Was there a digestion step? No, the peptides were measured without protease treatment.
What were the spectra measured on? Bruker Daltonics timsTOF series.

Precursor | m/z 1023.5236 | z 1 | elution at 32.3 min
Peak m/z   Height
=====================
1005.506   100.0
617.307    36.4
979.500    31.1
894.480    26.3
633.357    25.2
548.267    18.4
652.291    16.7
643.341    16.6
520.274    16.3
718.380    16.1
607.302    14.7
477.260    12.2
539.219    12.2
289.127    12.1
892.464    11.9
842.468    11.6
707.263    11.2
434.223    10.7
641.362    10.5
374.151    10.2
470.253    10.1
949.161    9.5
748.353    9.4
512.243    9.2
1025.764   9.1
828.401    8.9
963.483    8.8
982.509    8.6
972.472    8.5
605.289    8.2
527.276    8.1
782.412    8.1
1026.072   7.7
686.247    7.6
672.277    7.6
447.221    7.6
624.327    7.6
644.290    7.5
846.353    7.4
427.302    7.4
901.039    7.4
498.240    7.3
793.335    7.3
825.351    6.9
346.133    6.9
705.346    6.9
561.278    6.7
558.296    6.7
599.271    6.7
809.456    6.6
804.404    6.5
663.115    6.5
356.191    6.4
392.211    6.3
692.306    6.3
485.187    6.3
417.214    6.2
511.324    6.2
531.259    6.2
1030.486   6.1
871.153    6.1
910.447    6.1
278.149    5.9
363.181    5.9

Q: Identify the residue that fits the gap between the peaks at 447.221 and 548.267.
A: Measured gap 101.046 versus residue mass 101.048: a match to threonine (T).

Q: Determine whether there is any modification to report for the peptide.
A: Negative.

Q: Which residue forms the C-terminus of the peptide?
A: R (arginine).

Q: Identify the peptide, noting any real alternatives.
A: EIFGTIGMR
Conf.: 0.99
Next best: none in contention

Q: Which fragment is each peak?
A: {"1005.506": "precursor-H2O", "617.307": "y6-NH3", "894.480": "y8", "548.267": "b5", "643.341": "b6-H2O", "520.274": "a5", "718.380": "b7", "447.221": "b4", "363.181": "y3"}

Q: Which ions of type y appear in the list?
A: y3 and y8.

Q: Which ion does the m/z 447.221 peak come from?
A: Peak m/z 447.221 -> b4: the first 4 residues (EIFG), charge 1+.

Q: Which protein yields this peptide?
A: Protein arginine N-methyltransferase 1 (PRMT1, Q99873), residues 330 to 338.

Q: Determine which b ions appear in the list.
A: b4, b5 and b7.